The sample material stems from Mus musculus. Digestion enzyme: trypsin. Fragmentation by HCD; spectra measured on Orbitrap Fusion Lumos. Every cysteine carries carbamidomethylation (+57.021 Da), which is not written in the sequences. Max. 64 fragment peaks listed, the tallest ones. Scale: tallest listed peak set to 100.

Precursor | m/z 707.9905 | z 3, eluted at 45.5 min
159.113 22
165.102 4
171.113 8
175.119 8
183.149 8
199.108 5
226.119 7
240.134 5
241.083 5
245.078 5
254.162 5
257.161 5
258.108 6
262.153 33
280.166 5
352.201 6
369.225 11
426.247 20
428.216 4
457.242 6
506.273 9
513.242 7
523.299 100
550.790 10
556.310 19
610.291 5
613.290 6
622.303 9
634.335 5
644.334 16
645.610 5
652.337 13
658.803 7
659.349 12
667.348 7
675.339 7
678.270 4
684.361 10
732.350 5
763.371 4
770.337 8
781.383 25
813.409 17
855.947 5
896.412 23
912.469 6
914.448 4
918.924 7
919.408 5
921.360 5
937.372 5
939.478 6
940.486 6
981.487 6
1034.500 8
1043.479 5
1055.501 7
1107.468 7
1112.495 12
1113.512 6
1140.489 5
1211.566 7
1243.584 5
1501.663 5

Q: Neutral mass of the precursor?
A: 2120.950 Da, the result of (m/z minus 1.00728) times 3.

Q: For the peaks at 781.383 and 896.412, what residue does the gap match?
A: The separation is 115.029, consistent with aspartate (D) at residue mass 115.027.

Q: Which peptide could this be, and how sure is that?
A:
1. KQEAVQEVS(ph)FDEEPGPPR	99%

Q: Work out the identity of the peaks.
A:
y1 175.119
y3 369.225
y4 426.247
y5 523.299
y5++ 262.153
y6 652.337
y7 781.383
y8 896.412
y9 1043.479
b2 257.161
b4 457.242
b5 556.310
b7 813.409
y2-H2O 254.162
y3-NH3 352.201
y5-NH3 506.273
y6-H2O 634.335
y7-H2O 763.371
y9-H2O++ 513.242
y10-H3PO4 1112.495
y11-H3PO4 1211.566
b2-NH3 240.134
b6-NH3 667.348
b11-H3PO4++ 622.303
int. AV 171.113
int. DE 245.078
int. QE 258.108
int. QEAV 428.216

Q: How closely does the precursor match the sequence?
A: The theoretical m/z is 707.9878, which gives an error of +3.8 ppm.

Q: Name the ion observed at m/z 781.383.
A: m/z 781.383 is y7: the last 7 residues (EEPGPPR), charge 1+.

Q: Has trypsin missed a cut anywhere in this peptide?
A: 1, namely after K1.

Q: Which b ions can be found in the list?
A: b2, b4, b5 and b7.